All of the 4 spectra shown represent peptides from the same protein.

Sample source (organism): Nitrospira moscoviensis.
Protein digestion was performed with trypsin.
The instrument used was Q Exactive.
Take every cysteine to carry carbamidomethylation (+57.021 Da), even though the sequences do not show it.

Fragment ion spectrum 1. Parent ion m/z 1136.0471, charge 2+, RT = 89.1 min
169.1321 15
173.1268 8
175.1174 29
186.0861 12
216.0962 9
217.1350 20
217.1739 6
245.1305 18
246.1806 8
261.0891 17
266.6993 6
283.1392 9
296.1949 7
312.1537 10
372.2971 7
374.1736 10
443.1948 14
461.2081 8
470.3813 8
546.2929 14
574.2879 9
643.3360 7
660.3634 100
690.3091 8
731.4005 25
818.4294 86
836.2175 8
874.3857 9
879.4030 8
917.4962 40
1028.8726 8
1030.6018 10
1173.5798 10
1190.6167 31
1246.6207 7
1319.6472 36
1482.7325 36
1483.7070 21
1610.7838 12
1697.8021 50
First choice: LMESLSQYECLVSAPTSSIR
ID confidence: 99%
Other possibilities: none
Annotated peaks: y1 (175.1174), y6 (660.3634), y7 (731.4005), y8 (818.4294), y9 (917.4962), y10 (1030.6018), y11 (1190.6167), y12 (1319.6472), y13 (1482.7325), y14 (1610.7838), y15 (1697.8021), b2 (245.1305), b3 (374.1736), b4 (461.2081), b5 (574.2879), y5-NH3 (546.2929), y6-NH3 (643.3360), y11-NH3 (1173.5798), b4-H2O (443.1948), a2 (217.1350), int SQ (216.0962), int ME (261.0891)

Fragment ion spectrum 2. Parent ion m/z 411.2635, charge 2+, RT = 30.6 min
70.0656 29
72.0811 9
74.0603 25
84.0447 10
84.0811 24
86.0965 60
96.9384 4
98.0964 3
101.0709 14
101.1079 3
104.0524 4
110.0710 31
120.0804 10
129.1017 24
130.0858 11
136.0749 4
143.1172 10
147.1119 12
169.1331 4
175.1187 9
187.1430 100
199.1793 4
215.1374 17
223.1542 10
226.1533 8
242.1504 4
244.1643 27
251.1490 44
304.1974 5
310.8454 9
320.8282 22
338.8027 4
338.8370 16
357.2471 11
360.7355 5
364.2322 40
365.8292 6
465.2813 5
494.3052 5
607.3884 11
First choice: TLLHLPK
ID confidence: 99%
Other possibilities: none
Annotated peaks: y1 (147.1119), y2 (244.1643), y3 (357.2471), y4 (494.3052), y5 (607.3884), y5^2+ (304.1974), y6^2+ (360.7355), b2 (215.1374), b4 (465.2813), y1-H2O (129.1017), y1-NH3 (130.0858), y2-H2O (226.1533), a1 (74.0603), a2 (187.1430), int LH-CO (223.1542), int LH (251.1490), int LLH (364.2322), immonium P (70.0656), immonium K-NH3 (84.0811), immonium L/I (86.0965), immonium K (101.1079), immonium H (110.0710)

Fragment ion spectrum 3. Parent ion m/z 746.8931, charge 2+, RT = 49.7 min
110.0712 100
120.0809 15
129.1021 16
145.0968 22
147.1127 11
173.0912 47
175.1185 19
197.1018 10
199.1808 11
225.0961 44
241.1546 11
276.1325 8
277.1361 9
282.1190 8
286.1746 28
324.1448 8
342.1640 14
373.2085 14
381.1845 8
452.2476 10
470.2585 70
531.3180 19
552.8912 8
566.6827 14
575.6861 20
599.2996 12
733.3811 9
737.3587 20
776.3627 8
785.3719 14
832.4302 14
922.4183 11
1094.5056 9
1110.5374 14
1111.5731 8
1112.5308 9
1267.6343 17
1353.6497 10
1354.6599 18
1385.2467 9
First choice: TALLTAHWEPPEK
ID confidence: 99%
Other possibilities: none
Annotated peaks: y1 (147.1127), y3 (373.2085), y4 (470.2585), y5 (599.2996), y6 (785.3719), y9 (1094.5056), b2 (173.0912), b3 (286.1746), y1-H2O (129.1021), y4-H2O (452.2476), a2 (145.0968), int HW (324.1448), immonium H (110.0712)
Further peaks fit a co-eluting peptide: HSGVMFVSDVAVSR, 2+, precursor 745.87. Ions: y1 (175.1185), b2 (225.0961), b3 (282.1190), b4 (381.1845), y5 (531.3180), y7 (733.3811)

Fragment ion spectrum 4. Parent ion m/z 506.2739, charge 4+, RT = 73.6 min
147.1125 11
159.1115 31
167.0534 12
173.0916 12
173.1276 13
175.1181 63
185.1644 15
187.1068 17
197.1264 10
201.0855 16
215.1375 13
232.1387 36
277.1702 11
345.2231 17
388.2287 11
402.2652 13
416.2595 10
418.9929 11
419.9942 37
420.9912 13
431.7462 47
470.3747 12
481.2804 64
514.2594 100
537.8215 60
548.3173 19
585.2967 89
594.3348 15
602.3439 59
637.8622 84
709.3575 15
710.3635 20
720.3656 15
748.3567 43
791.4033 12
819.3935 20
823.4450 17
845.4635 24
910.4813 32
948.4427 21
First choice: RLEDAYAELVSARPYLR
ID confidence: 99%
Other possibilities: none
Annotated peaks: y1 (175.1181), y4 (548.3173), y6^2+ (388.2287), y7^2+ (431.7462), y8^2+ (481.2804), y9^2+ (537.8215), y10^2+ (602.3439), y11^2+ (637.8622), b4 (514.2594), b5 (585.2967), b6 (748.3567), b7 (819.3935), b8 (948.4427), y7-NH3 (845.4635), a6 (720.3656), a7 (791.4033), int VS-CO (159.1115), int AE-CO (173.0916), int VS (187.1068), int AE (201.0855)

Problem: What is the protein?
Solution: Metallo-beta-lactamase domain-containing protein (NITMOv2_4524, A0A0K2GIW5).

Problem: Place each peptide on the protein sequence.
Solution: RLEDAYAELVSARPYLR (79-95), LMESLSQYECLVSAPTSSIR (185-204), TLLHLPK (276-282), TALLTAHWEPPEK (470-482).

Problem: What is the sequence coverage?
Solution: 57 out of 542 residues (11%).